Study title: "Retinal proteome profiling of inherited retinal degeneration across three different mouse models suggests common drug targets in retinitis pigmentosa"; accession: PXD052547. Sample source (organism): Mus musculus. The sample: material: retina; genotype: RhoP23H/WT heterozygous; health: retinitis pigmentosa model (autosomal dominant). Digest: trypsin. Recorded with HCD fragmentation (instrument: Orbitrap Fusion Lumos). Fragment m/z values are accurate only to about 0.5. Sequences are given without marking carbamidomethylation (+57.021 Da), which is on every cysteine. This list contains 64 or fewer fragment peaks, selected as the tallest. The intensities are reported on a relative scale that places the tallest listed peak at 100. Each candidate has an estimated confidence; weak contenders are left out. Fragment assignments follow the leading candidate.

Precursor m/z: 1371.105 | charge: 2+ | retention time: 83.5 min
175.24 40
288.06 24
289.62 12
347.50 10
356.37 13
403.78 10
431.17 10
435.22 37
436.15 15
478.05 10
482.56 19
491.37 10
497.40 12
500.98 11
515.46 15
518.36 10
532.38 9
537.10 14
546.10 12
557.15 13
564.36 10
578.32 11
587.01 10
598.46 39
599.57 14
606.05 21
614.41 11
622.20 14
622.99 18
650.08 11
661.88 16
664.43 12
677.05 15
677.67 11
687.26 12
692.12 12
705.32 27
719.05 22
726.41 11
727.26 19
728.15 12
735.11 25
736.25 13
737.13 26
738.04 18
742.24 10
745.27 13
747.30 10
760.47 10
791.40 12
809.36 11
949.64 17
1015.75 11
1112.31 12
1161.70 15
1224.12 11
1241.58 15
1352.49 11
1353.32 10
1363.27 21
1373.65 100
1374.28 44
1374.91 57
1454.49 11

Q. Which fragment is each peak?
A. 175.24 -> y1, 435.22 -> y3, 598.46 -> y4, 726.41 -> y5, 1161.70 -> y9, 1112.31 -> y17++, 705.32 -> b6, 1241.58 -> b10, 491.37 -> a5, 687.26 -> b6-H2O or y11++, 599.57 -> y4 isotope

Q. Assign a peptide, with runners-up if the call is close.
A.
#1 VDSGCWMLYEQPNFAGCQYFLR 99%